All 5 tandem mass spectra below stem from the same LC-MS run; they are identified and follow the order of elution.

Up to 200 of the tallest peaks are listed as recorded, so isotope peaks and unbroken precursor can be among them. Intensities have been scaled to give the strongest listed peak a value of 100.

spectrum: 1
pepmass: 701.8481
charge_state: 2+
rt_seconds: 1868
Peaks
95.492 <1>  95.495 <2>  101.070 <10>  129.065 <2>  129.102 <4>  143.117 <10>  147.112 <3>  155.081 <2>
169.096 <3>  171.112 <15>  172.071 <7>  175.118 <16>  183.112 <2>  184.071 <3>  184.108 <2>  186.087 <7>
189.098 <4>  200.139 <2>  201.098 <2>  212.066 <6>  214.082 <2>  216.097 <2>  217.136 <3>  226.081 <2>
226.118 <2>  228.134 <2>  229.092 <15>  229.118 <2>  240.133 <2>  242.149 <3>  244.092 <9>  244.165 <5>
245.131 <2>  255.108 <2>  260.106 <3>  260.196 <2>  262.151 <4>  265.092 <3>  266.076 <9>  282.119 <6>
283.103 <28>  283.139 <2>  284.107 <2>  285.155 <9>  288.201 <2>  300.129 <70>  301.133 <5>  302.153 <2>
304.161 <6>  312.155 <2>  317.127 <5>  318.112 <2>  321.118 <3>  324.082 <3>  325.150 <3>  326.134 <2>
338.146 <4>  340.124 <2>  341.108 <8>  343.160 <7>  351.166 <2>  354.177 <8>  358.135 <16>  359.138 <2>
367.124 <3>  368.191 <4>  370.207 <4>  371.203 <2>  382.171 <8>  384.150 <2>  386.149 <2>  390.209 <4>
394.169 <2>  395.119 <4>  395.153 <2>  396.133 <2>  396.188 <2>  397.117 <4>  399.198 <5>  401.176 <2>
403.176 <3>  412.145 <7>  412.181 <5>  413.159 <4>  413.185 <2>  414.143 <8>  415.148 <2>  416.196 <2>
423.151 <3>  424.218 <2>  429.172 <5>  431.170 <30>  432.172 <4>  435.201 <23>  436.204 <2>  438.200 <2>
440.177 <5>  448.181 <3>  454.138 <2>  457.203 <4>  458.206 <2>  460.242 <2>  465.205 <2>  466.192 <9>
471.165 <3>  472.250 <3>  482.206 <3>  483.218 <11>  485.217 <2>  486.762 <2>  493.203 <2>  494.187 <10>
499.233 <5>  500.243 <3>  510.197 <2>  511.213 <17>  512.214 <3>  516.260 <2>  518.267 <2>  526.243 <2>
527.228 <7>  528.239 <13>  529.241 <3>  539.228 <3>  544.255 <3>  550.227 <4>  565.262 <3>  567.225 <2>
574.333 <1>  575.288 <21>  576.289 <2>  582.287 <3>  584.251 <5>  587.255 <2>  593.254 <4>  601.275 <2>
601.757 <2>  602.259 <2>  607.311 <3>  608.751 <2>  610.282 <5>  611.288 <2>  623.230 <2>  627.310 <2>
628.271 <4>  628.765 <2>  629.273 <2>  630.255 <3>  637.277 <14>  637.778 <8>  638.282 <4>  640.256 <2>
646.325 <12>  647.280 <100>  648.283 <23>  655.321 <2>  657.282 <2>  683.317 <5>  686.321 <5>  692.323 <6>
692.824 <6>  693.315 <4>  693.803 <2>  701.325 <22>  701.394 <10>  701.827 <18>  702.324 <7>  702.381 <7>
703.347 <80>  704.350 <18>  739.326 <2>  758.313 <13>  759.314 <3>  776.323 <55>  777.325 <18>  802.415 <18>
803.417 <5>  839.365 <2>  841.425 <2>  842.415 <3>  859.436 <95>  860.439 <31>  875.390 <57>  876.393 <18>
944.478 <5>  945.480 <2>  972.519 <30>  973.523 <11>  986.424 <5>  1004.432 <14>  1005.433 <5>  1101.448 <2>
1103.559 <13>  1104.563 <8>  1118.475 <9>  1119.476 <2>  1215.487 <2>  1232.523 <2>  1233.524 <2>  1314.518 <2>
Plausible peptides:
* NGQMIGVGAGQQSR (0.99)
Error: +2.4 ppm | Neutral mass: 1401.682 Da
Annotation: immonium Q at 101.070 | b2 at 172.071 | y1 at 175.118 | internal GAG at 186.087 | internal VGA at 228.134 | y2 at 262.151 | b3-18 at 282.119 | b3-17 at 283.103 | b3-17+i at 284.107 | internal GVGA at 285.155 | b3 at 300.129 | b3+i at 301.133 | internal MIG at 302.153 | internal GQM at 317.127 | y3 at 390.209 | internal GQQS at 401.176 | a4 at 403.176 | b4-18 at 413.159 | b4-17 at 414.143 | b4-17+i at 415.148 | b4 at 431.170 | b4+i at 432.172 | y10^2 at 486.762 | a5 at 516.260 | y4 at 518.267 | b5-18 at 526.243 | b5-17 at 527.228 | b5 at 544.255 | y5 at 575.288 | y5+i at 576.289 | b6-17 at 584.251 | b6 at 601.275 | y12-18^2 at 607.311 | y6 at 646.325 | b7-17 at 683.317 | y7-17 at 686.321 | y8 at 802.415 | y8+i at 803.417 | y9-18 at 841.425 | y9-17 at 842.415 | y9 at 859.436 | y9+i at 860.439 | y10 at 972.519 | y10+i at 973.523 | y11 at 1103.559 | y11+i at 1104.563

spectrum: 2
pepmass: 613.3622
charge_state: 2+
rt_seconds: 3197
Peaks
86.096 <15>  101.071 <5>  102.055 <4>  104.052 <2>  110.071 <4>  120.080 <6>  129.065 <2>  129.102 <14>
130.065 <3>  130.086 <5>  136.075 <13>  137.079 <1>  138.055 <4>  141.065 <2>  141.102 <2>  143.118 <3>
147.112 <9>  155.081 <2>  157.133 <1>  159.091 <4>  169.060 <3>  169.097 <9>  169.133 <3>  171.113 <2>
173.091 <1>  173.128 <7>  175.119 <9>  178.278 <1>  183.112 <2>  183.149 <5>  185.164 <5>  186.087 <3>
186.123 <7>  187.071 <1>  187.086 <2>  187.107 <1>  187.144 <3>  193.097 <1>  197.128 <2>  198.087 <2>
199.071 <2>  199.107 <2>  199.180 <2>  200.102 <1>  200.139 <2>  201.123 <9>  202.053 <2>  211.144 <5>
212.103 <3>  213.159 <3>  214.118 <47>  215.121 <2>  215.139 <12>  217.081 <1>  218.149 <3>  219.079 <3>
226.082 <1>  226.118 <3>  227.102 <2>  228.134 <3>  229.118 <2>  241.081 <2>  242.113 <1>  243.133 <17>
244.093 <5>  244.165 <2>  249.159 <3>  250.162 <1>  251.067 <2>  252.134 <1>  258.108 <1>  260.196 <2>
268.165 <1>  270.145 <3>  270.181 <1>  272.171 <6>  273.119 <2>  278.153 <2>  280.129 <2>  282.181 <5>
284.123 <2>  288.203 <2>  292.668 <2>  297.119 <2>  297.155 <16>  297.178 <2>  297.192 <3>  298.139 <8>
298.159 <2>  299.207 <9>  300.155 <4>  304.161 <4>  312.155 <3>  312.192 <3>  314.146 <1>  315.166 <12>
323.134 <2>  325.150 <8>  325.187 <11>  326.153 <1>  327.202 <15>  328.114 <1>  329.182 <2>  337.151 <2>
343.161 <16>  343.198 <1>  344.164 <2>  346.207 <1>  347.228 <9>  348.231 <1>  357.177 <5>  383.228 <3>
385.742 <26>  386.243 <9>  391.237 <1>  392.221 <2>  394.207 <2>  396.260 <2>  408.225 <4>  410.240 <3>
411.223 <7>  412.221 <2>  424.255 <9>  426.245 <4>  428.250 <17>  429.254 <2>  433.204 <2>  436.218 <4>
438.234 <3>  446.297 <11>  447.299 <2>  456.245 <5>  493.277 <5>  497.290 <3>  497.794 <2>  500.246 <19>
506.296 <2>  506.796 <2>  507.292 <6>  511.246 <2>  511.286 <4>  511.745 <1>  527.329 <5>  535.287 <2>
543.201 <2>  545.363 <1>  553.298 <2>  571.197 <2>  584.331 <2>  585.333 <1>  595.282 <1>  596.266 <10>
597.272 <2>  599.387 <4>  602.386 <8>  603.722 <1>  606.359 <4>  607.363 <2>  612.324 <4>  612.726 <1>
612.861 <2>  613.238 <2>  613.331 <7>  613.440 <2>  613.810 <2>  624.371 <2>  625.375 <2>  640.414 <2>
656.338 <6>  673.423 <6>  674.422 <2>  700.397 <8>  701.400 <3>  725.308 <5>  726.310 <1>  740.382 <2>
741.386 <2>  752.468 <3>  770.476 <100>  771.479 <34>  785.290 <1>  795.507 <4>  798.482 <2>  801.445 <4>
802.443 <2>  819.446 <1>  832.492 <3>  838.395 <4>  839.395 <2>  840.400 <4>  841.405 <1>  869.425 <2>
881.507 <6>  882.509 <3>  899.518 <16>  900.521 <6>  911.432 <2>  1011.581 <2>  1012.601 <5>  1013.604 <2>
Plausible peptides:
* GGVLEPAGVVSIK (0.99)
Error: +1.7 ppm | Neutral mass: 1224.710 Da
Annotation: immonium L/I at 86.096 | immonium E at 102.055 | y1-18 at 129.102 | y1-17 at 130.086 | y1 at 147.112 | a3 at 186.123 | b3 at 214.118 | b3+i at 215.121 | internal PAG at 226.118 | internal AGV at 228.134 | y2 at 260.196 | internal GVL at 270.181 | internal EPA-18 at 280.129 | internal EPA at 298.139 | a4 at 299.207 | internal PAGV at 325.187 | b4 at 327.202 | internal GVVS at 343.198 | y3 at 347.228 | y3+i at 348.231 | y8^2 at 385.742 | y8^2+i at 386.243 | internal LEPA at 411.223 | internal PAGVV at 424.255 | a5 at 428.250 | a5+i at 429.254 | b5-18 at 438.234 | y4 at 446.297 | y4+i at 447.299 | b5 at 456.245 | internal PAGVVS at 511.286 | b6-18 at 535.287 | y5 at 545.363 | b6 at 553.298 | y6 at 602.386 | y7 at 673.423 | y7+i at 674.422 | y8-18 at 752.468 | y8 at 770.476 | y8+i at 771.479 | y9-18 at 881.507 | y9-18+i at 882.509 | y9 at 899.518 | y9+i at 900.521 | y10 at 1012.601 | y10+i at 1013.604

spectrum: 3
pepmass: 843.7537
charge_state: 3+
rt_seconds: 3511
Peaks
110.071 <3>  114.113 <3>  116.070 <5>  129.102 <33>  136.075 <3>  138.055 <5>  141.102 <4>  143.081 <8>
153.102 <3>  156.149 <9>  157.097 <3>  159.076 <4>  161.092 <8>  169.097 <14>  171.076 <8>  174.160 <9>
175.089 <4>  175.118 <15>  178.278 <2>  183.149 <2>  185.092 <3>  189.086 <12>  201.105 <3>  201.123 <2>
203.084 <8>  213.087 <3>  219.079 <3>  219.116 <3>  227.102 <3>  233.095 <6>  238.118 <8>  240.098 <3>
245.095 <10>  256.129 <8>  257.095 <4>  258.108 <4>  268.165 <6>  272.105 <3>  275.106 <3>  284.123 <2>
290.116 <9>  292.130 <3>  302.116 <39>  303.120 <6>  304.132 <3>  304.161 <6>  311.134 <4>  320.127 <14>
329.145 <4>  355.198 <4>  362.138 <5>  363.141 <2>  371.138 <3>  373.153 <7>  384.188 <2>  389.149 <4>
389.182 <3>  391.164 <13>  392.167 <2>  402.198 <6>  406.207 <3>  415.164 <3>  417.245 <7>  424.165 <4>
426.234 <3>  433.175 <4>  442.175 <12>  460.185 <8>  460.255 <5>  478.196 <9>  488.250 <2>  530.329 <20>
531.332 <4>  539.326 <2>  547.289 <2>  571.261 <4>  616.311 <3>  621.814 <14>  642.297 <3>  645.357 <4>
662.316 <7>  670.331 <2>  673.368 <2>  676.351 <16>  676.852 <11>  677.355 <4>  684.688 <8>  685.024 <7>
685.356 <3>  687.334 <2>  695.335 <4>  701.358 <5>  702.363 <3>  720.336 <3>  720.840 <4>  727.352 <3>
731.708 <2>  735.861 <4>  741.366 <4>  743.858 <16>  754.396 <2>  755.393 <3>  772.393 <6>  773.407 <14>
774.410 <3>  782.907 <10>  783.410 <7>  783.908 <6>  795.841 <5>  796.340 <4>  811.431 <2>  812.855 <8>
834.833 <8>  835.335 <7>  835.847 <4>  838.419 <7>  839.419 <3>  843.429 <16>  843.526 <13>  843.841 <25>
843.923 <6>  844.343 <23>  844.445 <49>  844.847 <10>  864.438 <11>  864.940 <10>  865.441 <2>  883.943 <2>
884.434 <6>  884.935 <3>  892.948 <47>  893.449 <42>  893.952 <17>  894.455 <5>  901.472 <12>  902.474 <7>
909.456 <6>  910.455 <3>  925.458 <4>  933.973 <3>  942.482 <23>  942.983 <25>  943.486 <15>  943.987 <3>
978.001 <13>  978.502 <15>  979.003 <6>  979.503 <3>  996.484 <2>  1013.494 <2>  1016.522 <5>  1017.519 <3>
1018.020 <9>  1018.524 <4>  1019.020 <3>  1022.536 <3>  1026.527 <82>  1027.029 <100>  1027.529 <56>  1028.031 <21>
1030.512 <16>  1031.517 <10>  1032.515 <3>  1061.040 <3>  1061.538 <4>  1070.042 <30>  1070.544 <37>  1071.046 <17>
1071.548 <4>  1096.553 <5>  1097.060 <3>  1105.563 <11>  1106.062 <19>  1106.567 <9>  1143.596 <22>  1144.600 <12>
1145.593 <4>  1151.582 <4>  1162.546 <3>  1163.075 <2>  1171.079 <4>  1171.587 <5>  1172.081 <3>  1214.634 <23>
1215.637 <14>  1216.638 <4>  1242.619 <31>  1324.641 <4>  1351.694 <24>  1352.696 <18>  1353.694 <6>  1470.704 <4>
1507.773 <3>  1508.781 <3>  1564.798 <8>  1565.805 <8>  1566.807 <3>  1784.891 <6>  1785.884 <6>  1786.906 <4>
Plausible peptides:
* STMASPAVGYGGVHALEQQDIIER (0.99)
Error: +2.5 ppm | Neutral mass: 2528.239 Da
Annotation: immonium H at 110.071 | internal VG-28 at 129.102 | immonium Y at 136.075 | internal PA-28 at 141.102 | internal VG at 157.097 | internal AS at 159.076 | a2 at 161.092 | internal PA at 169.097 | b2-18 at 171.076 | internal MA-28 at 175.089 | y1 at 175.118 | internal SP at 185.092 | b2 at 189.086 | internal MA at 203.084 | internal TM at 233.095 | internal ASP-18 at 238.118 | internal EQ-18 at 240.098 | internal ASP at 256.129 | internal EQ at 258.108 | internal PAV at 268.165 | internal MAS-18 at 272.105 | internal MAS at 290.116 | a3 at 292.130 | b3-18 at 302.116 | b3-18+i at 303.120 | internal TMA at 304.132 | y2 at 304.161 | b3 at 320.127 | internal SPAV at 355.198 | b4-18 at 373.153 | b4 at 391.164 | b4+i at 392.167 | y3 at 417.245 | b5-18 at 460.185 | b5 at 478.196 | internal PAVGY at 488.250 | y4 at 530.329 | y4+i at 531.332 | y5 at 645.357 | y11^2 at 676.351 | y11^2+i at 676.852 | y11^2+2i at 677.355 | b16-18^2 at 741.366 | y13^2 at 754.396 | y6 at 773.407 | y6+i at 774.410 | y14^2 at 782.907 | y14^2+i at 783.410 | y14^2+2i at 783.908 | y15^2 at 864.438 | y15^2+i at 864.940 | y15^2+2i at 865.441 | y16-18^2 at 883.943 | y16^2 at 892.948 | y16^2+i at 893.449 | y16^2+2i at 893.952 | y16^2+3i at 894.455 | y7 at 901.472 | y7+i at 902.474 | y17-17^2 at 933.973 | y17^2 at 942.482 | y17^2+i at 942.983 | y17^2+2i at 943.486 | y17^2+3i at 943.987 | y18^2 at 978.001 | y18^2+i at 978.502 | y18^2+2i at 979.003 | y18^2+3i at 979.503 | y8-17 at 1013.494 | y19-17^2 at 1018.020 | y19-17^2+i at 1018.524 | y19-17^2+2i at 1019.020 | y19^2 at 1026.527 | y19^2+i at 1027.029 | y19^2+2i at 1027.529 | y19^2+3i at 1028.031 | y8 at 1030.512 | y8+i at 1031.517 | y8+2i at 1032.515 | y20-18^2 at 1061.040 | y20-18^2+i at 1061.538 | y20^2 at 1070.042 | y20^2+i at 1070.544 | y20^2+2i at 1071.046 | y20^2+3i at 1071.548 | y21-18^2 at 1096.553 | y21-18^2+i at 1097.060 | y21^2 at 1105.563 | y21^2+i at 1106.062 | y21^2+2i at 1106.567 | y9 at 1143.596 | y9+i at 1144.600 | y22^2 at 1171.079 | y22^2+i at 1171.587 | y22^2+2i at 1172.081 | y10 at 1214.634 | y10+i at 1215.637 | y10+2i at 1216.638 | y11 at 1351.694 | y11+i at 1352.696 | y11+2i at 1353.694 | y13 at 1507.773 | y13+i at 1508.781 | y14 at 1564.798 | y14+i at 1565.805 | y14+2i at 1566.807 | y16 at 1784.891 | y16+i at 1785.884

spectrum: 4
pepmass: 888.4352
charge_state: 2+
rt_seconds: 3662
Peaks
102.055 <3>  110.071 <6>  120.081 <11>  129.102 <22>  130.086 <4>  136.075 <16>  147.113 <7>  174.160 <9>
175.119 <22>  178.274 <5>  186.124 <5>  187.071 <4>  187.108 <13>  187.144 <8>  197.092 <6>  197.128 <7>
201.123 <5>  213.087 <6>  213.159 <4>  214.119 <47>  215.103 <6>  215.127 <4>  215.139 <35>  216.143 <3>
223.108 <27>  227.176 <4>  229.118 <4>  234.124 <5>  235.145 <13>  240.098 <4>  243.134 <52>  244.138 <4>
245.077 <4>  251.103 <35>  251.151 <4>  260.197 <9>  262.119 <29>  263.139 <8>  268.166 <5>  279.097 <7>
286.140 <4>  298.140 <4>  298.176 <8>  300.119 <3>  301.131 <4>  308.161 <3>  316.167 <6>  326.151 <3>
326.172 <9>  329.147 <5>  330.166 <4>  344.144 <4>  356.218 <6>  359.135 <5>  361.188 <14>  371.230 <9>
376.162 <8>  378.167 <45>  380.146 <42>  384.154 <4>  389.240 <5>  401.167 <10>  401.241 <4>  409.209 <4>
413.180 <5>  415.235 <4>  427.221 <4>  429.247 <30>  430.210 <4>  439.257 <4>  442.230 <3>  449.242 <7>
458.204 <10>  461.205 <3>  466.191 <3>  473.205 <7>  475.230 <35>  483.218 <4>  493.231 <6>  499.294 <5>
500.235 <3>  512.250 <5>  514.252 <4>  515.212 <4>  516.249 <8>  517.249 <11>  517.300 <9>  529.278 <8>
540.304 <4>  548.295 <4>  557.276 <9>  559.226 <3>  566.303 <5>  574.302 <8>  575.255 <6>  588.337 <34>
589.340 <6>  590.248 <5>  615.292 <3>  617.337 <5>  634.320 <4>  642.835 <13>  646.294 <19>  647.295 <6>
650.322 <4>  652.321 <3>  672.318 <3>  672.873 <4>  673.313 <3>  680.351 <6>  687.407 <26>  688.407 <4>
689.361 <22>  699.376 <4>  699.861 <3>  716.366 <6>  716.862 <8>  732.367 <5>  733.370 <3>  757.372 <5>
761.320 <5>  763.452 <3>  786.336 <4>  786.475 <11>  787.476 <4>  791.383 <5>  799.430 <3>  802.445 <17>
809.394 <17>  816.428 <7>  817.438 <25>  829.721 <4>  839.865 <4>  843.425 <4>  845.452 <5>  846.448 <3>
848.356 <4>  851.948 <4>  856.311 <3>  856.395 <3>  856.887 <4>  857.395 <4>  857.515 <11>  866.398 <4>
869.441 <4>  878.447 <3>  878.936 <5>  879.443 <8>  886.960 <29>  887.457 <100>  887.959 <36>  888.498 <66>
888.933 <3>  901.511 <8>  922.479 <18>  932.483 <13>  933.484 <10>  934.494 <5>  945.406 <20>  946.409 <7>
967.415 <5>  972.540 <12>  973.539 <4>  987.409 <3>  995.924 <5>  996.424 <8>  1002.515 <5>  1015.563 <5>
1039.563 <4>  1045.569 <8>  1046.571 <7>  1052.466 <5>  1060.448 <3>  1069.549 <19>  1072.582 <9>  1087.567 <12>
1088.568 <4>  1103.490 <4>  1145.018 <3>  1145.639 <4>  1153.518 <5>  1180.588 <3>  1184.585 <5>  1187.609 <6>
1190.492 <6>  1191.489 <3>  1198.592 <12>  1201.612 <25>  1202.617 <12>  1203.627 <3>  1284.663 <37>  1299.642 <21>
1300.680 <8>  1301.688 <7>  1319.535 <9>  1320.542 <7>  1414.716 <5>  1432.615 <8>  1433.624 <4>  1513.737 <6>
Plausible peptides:
* VYDVTEFLENHPGGAK (0.99)
Error: +1.8 ppm | Neutral mass: 1774.856 Da
Annotation: immonium E at 102.055 | immonium H at 110.071 | immonium F at 120.081 | y1-18 at 129.102 | y1-17 at 130.086 | immonium Y at 136.075 | y1 at 147.113 | y2-17 at 201.123 | a2 at 235.145 | b2 at 263.139 | b3 at 378.167 | y5 at 429.247 | y6 at 566.303 | y12^2 at 650.322 | y7 at 680.351 | y13^2 at 699.861 | y14^2 at 757.372 | y8-18 at 791.383 | y8 at 809.394 | y9 at 922.479 | y10 at 1069.549 | y11-18 at 1180.588 | y11 at 1198.592 | y12 at 1299.642 | y14 at 1513.737

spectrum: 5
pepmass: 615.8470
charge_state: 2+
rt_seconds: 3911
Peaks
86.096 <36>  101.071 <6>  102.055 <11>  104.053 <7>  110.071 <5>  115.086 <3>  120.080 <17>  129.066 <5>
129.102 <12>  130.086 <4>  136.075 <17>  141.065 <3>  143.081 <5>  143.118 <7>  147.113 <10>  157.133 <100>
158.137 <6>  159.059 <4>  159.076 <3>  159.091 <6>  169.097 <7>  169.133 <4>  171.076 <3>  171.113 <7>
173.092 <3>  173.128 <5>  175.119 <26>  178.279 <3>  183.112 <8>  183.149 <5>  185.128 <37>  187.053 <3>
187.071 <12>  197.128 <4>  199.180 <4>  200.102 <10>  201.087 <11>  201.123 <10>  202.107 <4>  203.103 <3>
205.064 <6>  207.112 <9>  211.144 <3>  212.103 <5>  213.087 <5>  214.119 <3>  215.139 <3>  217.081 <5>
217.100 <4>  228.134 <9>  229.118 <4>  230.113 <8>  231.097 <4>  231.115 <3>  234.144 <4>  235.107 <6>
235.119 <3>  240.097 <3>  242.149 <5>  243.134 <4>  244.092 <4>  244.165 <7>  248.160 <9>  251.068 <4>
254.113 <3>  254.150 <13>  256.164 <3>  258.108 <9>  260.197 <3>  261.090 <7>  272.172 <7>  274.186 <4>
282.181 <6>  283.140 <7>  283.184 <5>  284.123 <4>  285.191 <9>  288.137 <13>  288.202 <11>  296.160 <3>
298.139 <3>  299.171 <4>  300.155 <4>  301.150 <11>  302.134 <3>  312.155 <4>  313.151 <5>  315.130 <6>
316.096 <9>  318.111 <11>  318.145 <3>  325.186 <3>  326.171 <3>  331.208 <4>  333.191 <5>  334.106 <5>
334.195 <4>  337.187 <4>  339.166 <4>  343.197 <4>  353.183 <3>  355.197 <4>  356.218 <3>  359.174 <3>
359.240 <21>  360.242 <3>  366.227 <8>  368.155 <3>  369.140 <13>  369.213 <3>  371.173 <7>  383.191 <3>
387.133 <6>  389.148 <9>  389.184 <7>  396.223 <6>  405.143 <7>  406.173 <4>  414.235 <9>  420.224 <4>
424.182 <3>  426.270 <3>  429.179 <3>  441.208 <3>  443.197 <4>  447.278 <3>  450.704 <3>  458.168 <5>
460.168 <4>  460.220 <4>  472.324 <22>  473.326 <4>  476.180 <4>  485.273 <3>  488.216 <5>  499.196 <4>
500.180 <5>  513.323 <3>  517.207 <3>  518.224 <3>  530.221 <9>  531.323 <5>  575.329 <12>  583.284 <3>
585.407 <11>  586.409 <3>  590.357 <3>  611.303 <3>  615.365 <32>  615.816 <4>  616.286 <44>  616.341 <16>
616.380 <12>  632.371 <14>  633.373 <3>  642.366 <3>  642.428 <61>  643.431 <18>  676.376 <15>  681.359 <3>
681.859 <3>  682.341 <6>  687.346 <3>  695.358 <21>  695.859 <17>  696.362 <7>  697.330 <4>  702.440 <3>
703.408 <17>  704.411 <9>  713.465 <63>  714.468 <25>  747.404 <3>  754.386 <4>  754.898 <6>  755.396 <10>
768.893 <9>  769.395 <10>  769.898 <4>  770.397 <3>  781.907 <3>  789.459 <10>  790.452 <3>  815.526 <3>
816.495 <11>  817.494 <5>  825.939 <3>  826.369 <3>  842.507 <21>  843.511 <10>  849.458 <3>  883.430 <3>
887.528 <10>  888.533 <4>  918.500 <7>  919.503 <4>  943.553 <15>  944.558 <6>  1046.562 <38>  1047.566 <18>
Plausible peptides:
* AICTEAGLLALR (0.99)
Error: -0.6 ppm | Neutral mass: 1229.679 Da
Annotation: immonium L/I at 86.096 | internal AG-28 at 101.071 | immonium E at 102.055 | internal AG at 129.066 | internal GL-28 at 143.118 | a2 at 157.133 | a2+i at 158.137 | internal GL at 171.113 | internal EA-28 at 173.092 | y1 at 175.119 | b2 at 185.128 | internal CT-18 at 187.053 | internal EA at 201.087 | internal TE-28 at 203.103 | internal CT at 205.064 | internal TE-18 at 213.087 | internal IC at 217.100 | internal TE at 231.097 | internal EAG-18 at 240.097 | internal AGL at 242.149 | internal EAG at 258.108 | internal TEA-18 at 284.123 | b3 at 288.137 | y2 at 288.202 | internal TEA at 302.134 | internal CTE-18 at 316.096 | internal ICT at 318.145 | internal CTE at 334.106 | y3 at 359.240 | y3+i at 360.242 | b4-18 at 371.173 | b4 at 389.184 | internal CTEA at 405.143 | y4 at 472.324 | y4+i at 473.326 | b5 at 518.224 | y5 at 585.407 | y5+i at 586.409 | y6 at 642.428 | y6+i at 643.431 | y7 at 713.465 | y7+i at 714.468 | y8 at 842.507 | y8+i at 843.511 | y9 at 943.553 | y9+i at 944.558 | y10 at 1046.562 | y10+i at 1047.566

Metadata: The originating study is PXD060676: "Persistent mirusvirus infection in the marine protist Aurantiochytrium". Digestion enzyme: trypsin. Instrument = Orbitrap Fusion Lumos; fragmentation = HCD.